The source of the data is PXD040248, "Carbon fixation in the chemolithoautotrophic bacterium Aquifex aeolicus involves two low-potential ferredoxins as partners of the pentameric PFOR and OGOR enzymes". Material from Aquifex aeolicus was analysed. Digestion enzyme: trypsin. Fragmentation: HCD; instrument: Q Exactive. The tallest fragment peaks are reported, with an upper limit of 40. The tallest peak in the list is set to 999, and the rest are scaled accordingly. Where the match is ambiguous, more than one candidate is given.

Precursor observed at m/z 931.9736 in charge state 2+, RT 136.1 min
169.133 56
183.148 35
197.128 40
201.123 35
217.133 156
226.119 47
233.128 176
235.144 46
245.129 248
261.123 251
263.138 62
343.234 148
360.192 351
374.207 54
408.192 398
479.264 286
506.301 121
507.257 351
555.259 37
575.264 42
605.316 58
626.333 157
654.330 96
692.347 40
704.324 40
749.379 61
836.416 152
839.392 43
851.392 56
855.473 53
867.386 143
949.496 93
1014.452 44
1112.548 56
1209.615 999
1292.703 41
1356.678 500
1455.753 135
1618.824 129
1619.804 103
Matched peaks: int PV-CO 169.133, int PV 197.128, int LS 201.123, a2 217.133, int PY-CO 233.128, int YV-CO 235.144, b2 245.129, int PY 261.123, int YV 263.138, y3 343.234, int PYV 360.192, int PYL 374.207, b3 408.192, a4 479.264, y4 506.301, b4 507.257, y11^2+ 605.316, a5 626.333, b5 654.330, y7 749.379, y8 836.416, y9 949.496, y10 1112.548, y11 1209.615, y12 1356.678, y13 1455.753, y14 1618.824
Peptide matches: {"FPYVFPYLSGGEYPVK": "99%"}
Mods: none | Calculated mass: 1861.9291 Da | Precursor mass error: +1.9 ppm | Cleavages seen: 10 of 15 | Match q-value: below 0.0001 | Taxon: Aquifex aeolicus | Neutral mass: 1861.933 Da | Residues the ladder does not order: F1-P2, G10-E12, P14-K16